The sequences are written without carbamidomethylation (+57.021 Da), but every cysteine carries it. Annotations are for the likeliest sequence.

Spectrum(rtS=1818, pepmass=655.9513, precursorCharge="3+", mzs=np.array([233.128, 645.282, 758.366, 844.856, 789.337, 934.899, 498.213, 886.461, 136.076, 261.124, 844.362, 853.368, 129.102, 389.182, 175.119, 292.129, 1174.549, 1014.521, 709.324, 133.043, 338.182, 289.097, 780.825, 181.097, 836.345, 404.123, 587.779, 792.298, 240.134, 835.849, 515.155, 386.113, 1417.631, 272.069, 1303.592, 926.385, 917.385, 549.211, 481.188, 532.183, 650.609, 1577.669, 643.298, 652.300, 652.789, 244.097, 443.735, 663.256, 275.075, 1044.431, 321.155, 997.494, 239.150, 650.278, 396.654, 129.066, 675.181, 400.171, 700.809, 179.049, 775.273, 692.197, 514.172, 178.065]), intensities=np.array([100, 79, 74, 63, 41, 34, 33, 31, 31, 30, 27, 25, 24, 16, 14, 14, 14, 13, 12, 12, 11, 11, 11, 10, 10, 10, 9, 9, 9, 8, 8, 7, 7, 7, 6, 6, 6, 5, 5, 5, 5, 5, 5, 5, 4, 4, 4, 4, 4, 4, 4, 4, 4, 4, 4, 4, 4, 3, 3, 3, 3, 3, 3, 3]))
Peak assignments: y1+ (175.119), y2+ (338.182), y3+ (498.213), y4+ (645.282), y5+ (758.366), y6+ (886.461), y6++ (443.735), y7+ (1014.521), y8+ (1174.549), y8++ (587.779), y9+ (1303.592), y9++ (652.300), y10+ (1417.631), y10++ (709.324), y11+ (1577.669), y11++ (789.337), y12++ (853.368), y13++ (934.899), b2+ (261.124), b3+ (389.182), b4+ (549.211), b5+ (663.256), b6+ (792.298), y2-NH3+ (321.155), y3-NH3+ (481.188), y7-NH3+ (997.494), y9-H2O++ (643.298), y10-NH3++ (700.809), y11-NH3++ (780.825), y12-H2O++ (844.362), y12-NH3++ (844.856), y13-NH3++ (926.385), b4-NH3+ (532.183), b6-NH3+ (775.273), a2+ (233.128), p-NH3+++ (650.278), internal-QC (289.097), internal-YQ (292.129), internal-CNE-H2O (386.113), internal-CNE (404.123), imm. C(cam) (133.043), imm. Y (136.076), p-NH3+++ isotope (650.609)
Best candidate: PYQCNECQKLFCYR - high, 99%
Chemical formula: C84H124N24O25S3
Theoretical neutral mass: 1964.8332 Da
Precursor mass error: -0.6 ppm

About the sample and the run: Sample details: run type: standard. Which fragmentation method? HCD. These are synthetic peptides, not a digest.